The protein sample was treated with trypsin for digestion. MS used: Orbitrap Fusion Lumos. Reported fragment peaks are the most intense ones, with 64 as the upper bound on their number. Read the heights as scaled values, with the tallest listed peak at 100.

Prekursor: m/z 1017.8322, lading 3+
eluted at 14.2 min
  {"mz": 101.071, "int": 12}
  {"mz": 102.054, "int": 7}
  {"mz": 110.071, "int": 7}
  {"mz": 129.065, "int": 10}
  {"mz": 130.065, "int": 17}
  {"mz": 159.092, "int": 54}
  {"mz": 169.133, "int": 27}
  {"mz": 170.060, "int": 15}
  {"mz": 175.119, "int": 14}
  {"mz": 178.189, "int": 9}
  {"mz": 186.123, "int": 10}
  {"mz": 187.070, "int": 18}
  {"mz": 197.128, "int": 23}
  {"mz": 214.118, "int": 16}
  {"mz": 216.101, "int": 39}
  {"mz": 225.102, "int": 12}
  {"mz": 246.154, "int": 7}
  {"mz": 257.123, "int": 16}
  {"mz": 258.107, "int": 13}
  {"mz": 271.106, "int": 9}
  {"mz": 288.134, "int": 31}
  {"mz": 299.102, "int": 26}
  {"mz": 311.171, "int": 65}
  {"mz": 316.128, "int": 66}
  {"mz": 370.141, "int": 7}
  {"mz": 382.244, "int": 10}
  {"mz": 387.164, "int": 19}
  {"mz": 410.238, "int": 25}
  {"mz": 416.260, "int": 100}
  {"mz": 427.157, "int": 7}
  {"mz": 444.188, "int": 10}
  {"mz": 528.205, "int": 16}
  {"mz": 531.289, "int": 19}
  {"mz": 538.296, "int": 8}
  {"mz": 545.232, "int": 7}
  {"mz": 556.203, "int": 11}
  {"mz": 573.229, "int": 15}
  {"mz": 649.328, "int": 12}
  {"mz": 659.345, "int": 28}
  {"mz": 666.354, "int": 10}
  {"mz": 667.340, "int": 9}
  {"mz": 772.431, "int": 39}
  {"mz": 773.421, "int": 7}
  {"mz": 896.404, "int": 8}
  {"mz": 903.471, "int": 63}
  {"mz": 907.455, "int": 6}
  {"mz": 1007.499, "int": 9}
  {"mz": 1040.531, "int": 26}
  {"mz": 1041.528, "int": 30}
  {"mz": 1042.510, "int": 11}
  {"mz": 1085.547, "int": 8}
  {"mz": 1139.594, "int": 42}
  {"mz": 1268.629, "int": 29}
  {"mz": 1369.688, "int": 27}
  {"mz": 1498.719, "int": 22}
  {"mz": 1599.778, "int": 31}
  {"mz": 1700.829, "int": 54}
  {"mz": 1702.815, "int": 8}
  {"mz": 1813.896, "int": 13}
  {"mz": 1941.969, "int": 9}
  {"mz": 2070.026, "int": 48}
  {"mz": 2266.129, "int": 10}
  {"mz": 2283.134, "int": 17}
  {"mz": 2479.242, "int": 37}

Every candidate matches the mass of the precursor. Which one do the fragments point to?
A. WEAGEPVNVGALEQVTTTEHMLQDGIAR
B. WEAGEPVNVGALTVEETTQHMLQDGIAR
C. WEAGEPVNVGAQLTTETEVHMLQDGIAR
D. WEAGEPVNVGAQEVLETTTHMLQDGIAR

It's C: WEAGEPVNVGAQLTTETEVHMLQDGIAR. Series b and y, matched ions: 16 for A, 16 for B, 24 for C and 18 for D.

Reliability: 99%
Matched peaks: imm(Q) 101.071, imm(E) 102.054, imm(H) 110.071, internal-AG 129.065, imm(W) 159.092, internal-PV-CO 169.133, y1 175.119, internal-VN-CO 186.123, internal-GE 187.070, internal-PV 197.128, internal-VN 214.118, y2 246.154, internal-GAQ 257.123, internal-EAG 258.107, a2 288.134, internal-PVN 311.171, b2 316.128, b3 387.164, internal-PVNV 410.238, y4 416.260, b4 444.188, y5 531.289, internal-PVNVGA 538.296, a5 545.232, b5 573.229, y6 659.345, y7 772.431, y8 903.471, y16 2+ 907.455, y9 1040.531, y9 iso1 1041.528, y10 1139.594, y11 1268.629, y12 1369.688, y13 1498.719, y14 1599.778, y15 1700.829, y16 1813.896, y17 1941.969, y19 2070.026, y21-NH3 2266.129, y21 2283.134, y23 2479.242